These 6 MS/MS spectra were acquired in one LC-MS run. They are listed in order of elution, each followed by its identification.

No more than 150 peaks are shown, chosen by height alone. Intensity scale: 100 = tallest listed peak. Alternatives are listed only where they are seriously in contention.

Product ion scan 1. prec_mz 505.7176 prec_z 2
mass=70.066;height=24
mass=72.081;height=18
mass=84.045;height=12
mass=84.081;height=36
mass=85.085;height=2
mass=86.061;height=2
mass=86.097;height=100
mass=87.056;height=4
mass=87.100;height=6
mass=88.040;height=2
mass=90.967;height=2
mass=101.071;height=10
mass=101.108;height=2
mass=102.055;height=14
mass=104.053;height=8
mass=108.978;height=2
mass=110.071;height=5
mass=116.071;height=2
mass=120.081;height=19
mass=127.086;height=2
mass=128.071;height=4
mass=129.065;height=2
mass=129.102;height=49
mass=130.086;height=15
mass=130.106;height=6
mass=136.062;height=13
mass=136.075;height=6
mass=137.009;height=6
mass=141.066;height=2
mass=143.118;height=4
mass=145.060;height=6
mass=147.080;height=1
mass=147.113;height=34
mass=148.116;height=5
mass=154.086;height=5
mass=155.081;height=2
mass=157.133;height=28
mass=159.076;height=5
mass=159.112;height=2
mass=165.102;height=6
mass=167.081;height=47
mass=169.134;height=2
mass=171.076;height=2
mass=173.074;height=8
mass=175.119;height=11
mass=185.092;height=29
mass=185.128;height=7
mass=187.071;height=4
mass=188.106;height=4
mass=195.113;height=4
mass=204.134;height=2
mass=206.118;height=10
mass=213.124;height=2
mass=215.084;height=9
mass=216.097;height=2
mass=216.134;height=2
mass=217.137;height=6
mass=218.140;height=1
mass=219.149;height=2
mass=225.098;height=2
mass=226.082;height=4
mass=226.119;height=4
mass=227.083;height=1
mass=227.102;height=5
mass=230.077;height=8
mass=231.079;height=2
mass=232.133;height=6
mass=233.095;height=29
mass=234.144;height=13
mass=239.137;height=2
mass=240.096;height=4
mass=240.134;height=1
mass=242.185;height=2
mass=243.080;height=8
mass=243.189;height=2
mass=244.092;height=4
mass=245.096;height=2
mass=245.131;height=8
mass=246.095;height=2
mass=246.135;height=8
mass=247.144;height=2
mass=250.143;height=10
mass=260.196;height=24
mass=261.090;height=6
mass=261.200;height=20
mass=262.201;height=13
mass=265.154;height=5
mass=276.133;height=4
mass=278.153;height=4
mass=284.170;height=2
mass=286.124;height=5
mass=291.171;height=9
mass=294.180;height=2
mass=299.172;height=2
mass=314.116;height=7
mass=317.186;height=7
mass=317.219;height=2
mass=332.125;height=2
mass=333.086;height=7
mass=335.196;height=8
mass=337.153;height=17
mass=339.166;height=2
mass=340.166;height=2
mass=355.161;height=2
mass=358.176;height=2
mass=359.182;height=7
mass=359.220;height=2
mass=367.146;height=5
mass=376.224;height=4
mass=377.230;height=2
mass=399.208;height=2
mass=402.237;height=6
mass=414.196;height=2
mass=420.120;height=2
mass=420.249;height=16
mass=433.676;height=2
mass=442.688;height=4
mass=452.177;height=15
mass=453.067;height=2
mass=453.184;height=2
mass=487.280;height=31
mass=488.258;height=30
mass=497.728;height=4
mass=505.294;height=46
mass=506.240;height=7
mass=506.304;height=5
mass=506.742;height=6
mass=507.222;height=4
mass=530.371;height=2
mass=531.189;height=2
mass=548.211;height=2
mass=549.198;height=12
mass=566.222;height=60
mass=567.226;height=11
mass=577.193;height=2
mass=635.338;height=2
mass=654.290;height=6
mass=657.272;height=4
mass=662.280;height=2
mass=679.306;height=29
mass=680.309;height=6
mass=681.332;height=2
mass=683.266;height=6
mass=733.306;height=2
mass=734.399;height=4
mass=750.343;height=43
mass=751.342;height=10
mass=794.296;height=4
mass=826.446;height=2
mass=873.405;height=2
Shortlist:
- EMAINDCSK, very strong, 99%
Precursor mass error: -0.2 ppm | Share of listed intensity explained: 44% | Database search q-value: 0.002
Assignments:
imm(L/I) 86.097
y(5) 566.222
y(1)-H2O 129.102
y(7) 750.343
imm(K-NH3) 84.081
y(1) 147.113
a(2) 233.095
y(6) 679.306
y(3) 337.153
y(1)-NH3 130.086
y(4) 452.177
a(1) 102.055
y(2) 234.144
y(5)-NH3 549.198
imm(E-H2O) 84.045
y(5)+i 567.226
y(7)+i 751.342
imm(M) 104.053
b(2)-H2O 243.080
b(3)-H2O 314.116
int(NDC) 333.086
b(2) 261.090
imm(L/I)+i 87.100
y(1)-H2O+i 130.106
y(6)+i 680.309
y(1)+i 148.116
imm(N) 87.056
y(2)-H2O 216.134
imm(K) 101.108
int(NDCS) 420.120
imm(D) 88.040
int(AIN) 299.172
y(5)-H2O 548.211
b(3) 332.125
int(AIND) 414.196
y(4)+i 453.184
y(6)-NH3 662.280
imm(K-NH3)+i 85.085

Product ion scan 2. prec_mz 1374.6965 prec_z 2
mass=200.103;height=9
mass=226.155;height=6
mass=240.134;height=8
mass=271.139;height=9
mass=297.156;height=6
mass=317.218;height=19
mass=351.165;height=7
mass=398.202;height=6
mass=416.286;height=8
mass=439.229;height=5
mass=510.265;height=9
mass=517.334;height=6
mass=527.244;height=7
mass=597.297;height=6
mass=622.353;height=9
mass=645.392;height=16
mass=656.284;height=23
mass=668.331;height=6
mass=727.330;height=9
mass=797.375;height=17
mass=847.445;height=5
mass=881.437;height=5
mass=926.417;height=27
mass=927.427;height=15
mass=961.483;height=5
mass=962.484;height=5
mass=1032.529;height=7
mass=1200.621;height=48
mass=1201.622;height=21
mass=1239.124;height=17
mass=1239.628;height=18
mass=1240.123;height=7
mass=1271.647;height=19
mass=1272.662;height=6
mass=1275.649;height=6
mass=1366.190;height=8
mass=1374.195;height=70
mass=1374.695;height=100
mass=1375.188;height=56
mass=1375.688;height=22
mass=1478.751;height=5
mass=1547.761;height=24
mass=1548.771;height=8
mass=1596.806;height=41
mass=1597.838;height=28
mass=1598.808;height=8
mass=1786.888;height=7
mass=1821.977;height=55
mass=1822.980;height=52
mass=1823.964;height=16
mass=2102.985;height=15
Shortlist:
- AQAPAASAEEPKPVEAPAANSDQTVAVK isolated at M+1, very strong, 99%
Share of listed intensity explained: 88% | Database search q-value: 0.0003
Assignments:
precursor²⁺+i 1374.695
precursor²⁺ 1374.195
precursor²⁺+2i 1375.188
y(18) 1821.977
y(18)+i 1822.980
y(12) 1200.621
y(16) 1596.806
b(10) 926.417
b(16) 1547.761
precursor²⁺+3i 1375.688
y(12)+i 1201.622
y(13) 1271.647
y(3) 317.218
y(25)²⁺+i 1239.628
y(25)²⁺ 1239.124
b(9) 797.375
y(6) 645.392
b(22) 2102.985
b(10)+i 927.427
b(2) 200.103
b(6) 510.265
b(3) 271.139
int(PKPVEA) 622.353
int(APA) 240.134
b(16)+i 1548.771
y(4) 416.286
b(4)-NH3 351.165
y(25)²⁺+2i 1240.123
int(PAASAE) 527.244
b(19) 1786.888
y(10) 1032.529
b(7) 597.297
int(QAP) 297.156
int(PK) 226.155
int(PAASA) 398.202
b(8) 668.331
y(5) 517.334
y(9)+i 962.484
b(5) 439.229
y(8) 847.445
y(9) 961.483

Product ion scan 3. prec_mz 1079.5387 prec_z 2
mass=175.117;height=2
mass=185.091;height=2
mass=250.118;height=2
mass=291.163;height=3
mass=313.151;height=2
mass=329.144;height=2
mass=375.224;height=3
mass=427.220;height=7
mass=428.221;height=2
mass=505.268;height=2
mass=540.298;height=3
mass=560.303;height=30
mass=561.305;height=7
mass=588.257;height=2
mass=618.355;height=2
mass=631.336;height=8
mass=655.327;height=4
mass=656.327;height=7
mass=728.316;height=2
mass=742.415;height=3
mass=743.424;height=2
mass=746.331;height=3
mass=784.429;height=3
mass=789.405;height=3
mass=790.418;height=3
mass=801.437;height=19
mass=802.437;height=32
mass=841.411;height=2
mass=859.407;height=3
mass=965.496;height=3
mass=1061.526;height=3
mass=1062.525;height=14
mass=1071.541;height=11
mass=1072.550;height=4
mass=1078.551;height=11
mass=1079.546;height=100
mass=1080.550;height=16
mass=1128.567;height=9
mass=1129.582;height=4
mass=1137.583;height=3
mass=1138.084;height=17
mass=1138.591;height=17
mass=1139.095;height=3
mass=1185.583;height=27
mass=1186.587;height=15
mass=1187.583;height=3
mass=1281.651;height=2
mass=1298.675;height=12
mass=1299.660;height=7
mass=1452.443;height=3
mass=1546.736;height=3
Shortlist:
- ISASGSENLLGGPGGASAAPTAGSK isolated at M+1, strong, 90%
Share of listed intensity explained: 32% | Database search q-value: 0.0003
Assignments:
y(6) 560.303
y(15) 1185.583
y(15)+i 1186.587
y(16) 1298.675
y(13) 1071.541
y(14) 1128.567
y(7) 631.336
y(6)+i 561.305
y(13)+i 1072.550
y(9) 789.405
y(3) 291.163
b(9) 859.407
b(8) 746.331
y(15)+2i 1187.583
y(16)-NH3 1281.651
b(8)-H2O 728.316
b(9)-H2O 841.411

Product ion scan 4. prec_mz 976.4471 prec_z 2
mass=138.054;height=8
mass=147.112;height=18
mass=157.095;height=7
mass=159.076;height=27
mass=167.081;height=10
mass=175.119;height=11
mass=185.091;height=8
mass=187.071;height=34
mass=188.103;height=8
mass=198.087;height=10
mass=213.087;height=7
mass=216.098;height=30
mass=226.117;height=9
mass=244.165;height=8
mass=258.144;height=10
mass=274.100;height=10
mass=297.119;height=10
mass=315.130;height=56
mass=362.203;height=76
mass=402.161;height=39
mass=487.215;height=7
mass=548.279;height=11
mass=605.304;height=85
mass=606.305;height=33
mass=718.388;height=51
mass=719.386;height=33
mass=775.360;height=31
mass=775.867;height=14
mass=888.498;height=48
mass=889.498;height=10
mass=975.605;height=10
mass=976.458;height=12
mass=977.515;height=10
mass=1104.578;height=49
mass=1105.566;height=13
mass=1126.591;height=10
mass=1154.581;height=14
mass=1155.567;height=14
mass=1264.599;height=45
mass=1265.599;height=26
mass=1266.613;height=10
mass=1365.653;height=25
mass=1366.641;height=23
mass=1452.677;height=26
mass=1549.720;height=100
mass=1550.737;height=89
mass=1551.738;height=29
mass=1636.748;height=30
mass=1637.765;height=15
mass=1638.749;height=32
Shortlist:
- DAQSPSTC(+57.02)SEGLLGWSQK isolated at M+1, very strong, 99%
Share of listed intensity explained: 76% | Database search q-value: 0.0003
Assignments:
y(14) 1549.720
y(5) 605.304
y(3) 362.203
b(3) 315.130
y(6) 718.388
y(10) 1104.578
y(8) 888.498
y(11) 1264.599
b(4) 402.161
b(2) 187.071
y(6)+i 719.386
y(5)+i 606.305
y(14)²⁺ 775.360
int(QS) 216.098
y(15) 1636.748
a(2) 159.076
y(11)+i 1265.599
y(13) 1452.677
y(12) 1365.653
y(1) 147.112
y(15)+i 1637.765
y(14)²⁺+i 775.867
y(4) 548.279
b(3)-H2O 297.119
int(SP-H2O) 167.081
y(8)+i 889.498
int(QS-H2O) 198.087
y(2)-NH3 258.144
y(11)+2i 1266.613
int(QS-CO) 188.103
int(SP) 185.091
int(SP-CO) 157.095

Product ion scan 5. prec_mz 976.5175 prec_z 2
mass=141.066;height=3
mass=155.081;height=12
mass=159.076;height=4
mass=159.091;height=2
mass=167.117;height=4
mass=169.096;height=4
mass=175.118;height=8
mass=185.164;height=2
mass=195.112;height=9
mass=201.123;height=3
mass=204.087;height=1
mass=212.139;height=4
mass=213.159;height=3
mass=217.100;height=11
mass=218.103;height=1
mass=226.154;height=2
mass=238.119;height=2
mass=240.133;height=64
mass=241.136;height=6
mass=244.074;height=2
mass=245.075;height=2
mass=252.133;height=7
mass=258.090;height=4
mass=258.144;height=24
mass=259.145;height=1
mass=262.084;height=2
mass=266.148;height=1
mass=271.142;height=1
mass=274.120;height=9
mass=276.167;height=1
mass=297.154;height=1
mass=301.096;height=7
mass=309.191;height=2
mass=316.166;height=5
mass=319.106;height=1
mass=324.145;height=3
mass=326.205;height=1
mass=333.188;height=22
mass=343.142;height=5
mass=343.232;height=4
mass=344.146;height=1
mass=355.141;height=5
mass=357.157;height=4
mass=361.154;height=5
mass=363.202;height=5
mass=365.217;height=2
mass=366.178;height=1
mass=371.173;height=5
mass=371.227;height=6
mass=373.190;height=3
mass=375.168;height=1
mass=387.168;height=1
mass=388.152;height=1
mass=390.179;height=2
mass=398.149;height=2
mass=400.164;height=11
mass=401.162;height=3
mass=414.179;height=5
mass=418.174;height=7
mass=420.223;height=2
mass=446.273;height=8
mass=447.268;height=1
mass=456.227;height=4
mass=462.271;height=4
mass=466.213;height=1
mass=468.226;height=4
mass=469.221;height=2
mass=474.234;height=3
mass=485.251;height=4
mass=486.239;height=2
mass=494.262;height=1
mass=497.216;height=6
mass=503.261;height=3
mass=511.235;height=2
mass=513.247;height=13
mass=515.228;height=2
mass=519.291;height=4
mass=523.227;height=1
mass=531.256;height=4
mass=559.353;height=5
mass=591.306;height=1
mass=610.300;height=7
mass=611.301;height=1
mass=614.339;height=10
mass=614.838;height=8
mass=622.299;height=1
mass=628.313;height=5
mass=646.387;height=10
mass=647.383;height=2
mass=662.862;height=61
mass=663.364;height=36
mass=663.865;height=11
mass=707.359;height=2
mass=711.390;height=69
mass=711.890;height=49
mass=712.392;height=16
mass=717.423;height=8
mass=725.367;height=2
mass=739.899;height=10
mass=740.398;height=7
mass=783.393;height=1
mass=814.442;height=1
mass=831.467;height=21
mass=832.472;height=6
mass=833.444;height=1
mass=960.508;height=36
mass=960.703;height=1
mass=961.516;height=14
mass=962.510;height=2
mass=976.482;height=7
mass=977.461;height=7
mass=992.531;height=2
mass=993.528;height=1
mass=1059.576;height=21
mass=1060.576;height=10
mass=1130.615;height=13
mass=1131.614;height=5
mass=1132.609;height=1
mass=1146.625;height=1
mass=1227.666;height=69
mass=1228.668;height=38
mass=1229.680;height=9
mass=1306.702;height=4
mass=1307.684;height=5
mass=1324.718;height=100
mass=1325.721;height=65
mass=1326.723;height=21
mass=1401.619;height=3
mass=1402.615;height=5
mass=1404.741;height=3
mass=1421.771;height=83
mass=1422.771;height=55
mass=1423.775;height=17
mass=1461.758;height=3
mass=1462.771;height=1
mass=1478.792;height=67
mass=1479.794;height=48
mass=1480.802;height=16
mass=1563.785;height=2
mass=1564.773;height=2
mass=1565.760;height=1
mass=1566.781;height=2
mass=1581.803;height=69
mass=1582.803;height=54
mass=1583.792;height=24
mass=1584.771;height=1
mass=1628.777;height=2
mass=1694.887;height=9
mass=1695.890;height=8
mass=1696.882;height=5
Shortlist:
- GTVLCGPPPAVENASLIGTR, very strong, 99%
Precursor mass error: +0.4 ppm | Share of listed intensity explained: 89% | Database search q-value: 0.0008
Assignments:
y(13) 1324.718
y(14) 1421.771
y(12) 1227.666
y(16) 1581.803
y(14)²⁺ 711.390
y(15) 1478.792
y(13)+i 1325.721
b(3)-H2O 240.133
y(13)²⁺ 662.862
y(14)+i 1422.771
y(16)+i 1582.803
y(14)²⁺+i 711.890
y(15)+i 1479.794
y(12)+i 1228.668
y(9) 960.508
y(13)²⁺+i 663.364
b(3) 258.144
y(3) 333.188
y(13)+2i 1326.723
y(8) 831.467
y(10) 1059.576
y(14)+2i 1423.775
y(14)²⁺+2i 712.392
y(15)+2i 1480.802
y(9)+i 961.516
y(11) 1130.615
b(6)-H2O 513.247
int(GP) 155.081
y(13)²⁺+2i 663.865
int(LC) 217.100
y(10)+i 1060.576
y(6) 646.387
y(12)²⁺ 614.339
y(15)²⁺ 739.899
y(12)+2i 1229.680
int(PP) 195.112
y(17) 1694.887
int(LCG) 274.120
y(12)²⁺+i 614.838
y(17)+i 1695.890
y(4) 446.273
y(1) 175.118
y(7) 717.423
b(7)-H2O 610.300
y(15)²⁺+i 740.398
int(GPP) 252.133
y(8)+i 832.472
b(4) 371.227
b(3)-H2O+i 241.136
y(5) 559.353
int(VLC) 316.166
y(11)+i 1131.614
int(LCGP) 371.173
y(17)+2i 1696.882
int(CGPP) 355.141
y(13)-NH3 1307.684
b(7) 628.313
int(PPPA) 363.202
b(2) 159.076
int(CGP) 258.090
b(5)-H2O 456.227
int(PPPAV) 462.271
int(PA) 169.096
int(PP-CO) 167.117
b(6) 531.256
y(13)-H2O 1306.702
a(4) 343.232
y(14)-NH3 1404.741
int(VL) 213.159
a(6) 503.261
int(VLCG) 373.190
b(2)-H2O 141.066
b(5) 474.234
int(TV) 201.123
y(15)-NH3 1461.758
int(VL-CO) 185.164
b(8) 725.367
b(8)-H2O 707.359
int(PPAV) 365.217
y(16)-H2O 1563.785
int(PPA) 266.148
y(15)-NH3+i 1462.771
y(11)+2i 1132.609
b(7)-H2O+i 611.301
int(PPAVE) 494.262
b(3)+i 259.145
y(8)-NH3 814.442
int(LC)+i 218.103
y(2) 276.167

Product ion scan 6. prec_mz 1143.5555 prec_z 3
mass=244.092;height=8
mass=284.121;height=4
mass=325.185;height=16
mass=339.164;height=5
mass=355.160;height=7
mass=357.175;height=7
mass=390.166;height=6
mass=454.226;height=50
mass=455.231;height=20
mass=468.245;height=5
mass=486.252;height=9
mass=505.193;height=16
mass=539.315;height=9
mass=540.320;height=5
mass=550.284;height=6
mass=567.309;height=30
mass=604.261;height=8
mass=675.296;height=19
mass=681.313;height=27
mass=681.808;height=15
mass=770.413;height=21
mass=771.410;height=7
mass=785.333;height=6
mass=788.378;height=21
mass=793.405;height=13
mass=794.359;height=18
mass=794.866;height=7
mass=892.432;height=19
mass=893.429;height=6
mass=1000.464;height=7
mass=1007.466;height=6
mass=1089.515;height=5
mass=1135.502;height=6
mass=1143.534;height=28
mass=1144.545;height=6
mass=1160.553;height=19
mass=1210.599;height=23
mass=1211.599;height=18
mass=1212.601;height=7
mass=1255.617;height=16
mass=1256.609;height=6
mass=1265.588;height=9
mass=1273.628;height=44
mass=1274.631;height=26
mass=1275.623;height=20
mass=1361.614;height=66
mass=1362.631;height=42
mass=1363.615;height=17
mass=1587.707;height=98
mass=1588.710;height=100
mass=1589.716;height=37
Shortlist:
- EDKLPYEDVAIPLNELPEPEQDNGGTTESVK isolated at M+2, strong, 90%
Share of listed intensity explained: 75% | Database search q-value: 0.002
Assignments:
y(15)+i 1588.710
y(15) 1587.707
y(13) 1361.614
int(PLNE) 454.226
b(11) 1273.628
y(15)+2i 1589.716
int(PLNEL) 567.309
y(13)²⁺ 681.313
b(11)+i 1274.631
b(21)²⁺ 1210.599
b(11)+2i 1275.623
int(PLNE)+i 455.231
int(PYEDVA) 675.296
y(9) 892.432
b(10) 1160.553
y(15)²⁺ 794.359
int(PLN) 325.185
b(11)-H2O 1255.617
int(PYED) 505.193
b(4) 486.252
int(PYEDV) 604.261
int(NE) 244.092
y(15)²⁺+i 794.866
b(3)-H2O 355.160
int(LNE) 357.175
y(9)+i 893.429
y(11) 1135.502
int(PYE) 390.166
y(10) 1007.466
b(9) 1089.515
b(4)-H2O 468.245
int(LNE-H2O) 339.164

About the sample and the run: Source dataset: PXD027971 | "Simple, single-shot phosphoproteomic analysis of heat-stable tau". Organisms in this study: Macaca mulatta and Rattus norvegicus. Sample details: material: dorsolateral prefrontal cortex; time: 25.3 years of age; age group: aged; extract: heat-stable fraction, total lysate (unenriched). Digest: trypsin. Mass spectrometer: Q Exactive.